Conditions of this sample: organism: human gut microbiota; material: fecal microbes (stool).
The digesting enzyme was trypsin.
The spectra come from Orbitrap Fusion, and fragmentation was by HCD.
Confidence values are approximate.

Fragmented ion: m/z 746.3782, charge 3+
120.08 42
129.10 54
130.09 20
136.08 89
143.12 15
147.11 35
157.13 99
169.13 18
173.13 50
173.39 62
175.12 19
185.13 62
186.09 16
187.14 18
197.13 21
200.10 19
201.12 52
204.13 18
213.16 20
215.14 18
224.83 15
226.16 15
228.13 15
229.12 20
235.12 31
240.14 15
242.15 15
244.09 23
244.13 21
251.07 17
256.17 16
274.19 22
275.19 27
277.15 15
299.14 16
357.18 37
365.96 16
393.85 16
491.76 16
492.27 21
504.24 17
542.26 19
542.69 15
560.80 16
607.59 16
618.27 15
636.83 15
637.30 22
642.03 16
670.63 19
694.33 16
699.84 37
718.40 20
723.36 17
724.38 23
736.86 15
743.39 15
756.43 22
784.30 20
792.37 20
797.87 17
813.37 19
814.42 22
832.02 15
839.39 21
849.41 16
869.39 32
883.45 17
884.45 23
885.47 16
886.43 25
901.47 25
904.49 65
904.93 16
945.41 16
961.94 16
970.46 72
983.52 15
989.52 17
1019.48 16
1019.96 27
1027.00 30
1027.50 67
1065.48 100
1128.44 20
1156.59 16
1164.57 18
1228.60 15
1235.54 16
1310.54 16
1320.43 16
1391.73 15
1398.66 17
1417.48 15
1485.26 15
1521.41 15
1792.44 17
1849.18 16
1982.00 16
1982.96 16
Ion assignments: y1-H2O = 129.10, y1-NH3 = 130.09, imm Y = 136.08, y1 = 147.11, a2 = 157.13, b2 = 185.13, y2 = 204.13, int. IDQ = 357.18, y13 2+ = 699.84, y15 2+ = 792.37, y8 = 839.39, y18-NH3 2+ = 961.94, y18 2+ = 970.46, y19 2+ = 1027.00, y19 2+ isotope = 1027.50, y10 = 1065.48, y13 = 1398.66
Possible sequences:
- AIIDQIANPHVPEAGETYNGK	90%
Modifications: none | Intensity explained: 32% | Bonds covered: 8 of 20 | Neutral mass: 2236.113 Da | Order not shown by the fragments: A1-I2, D4-I6, A7-N8, P9-V11, P12-E13, A14-N19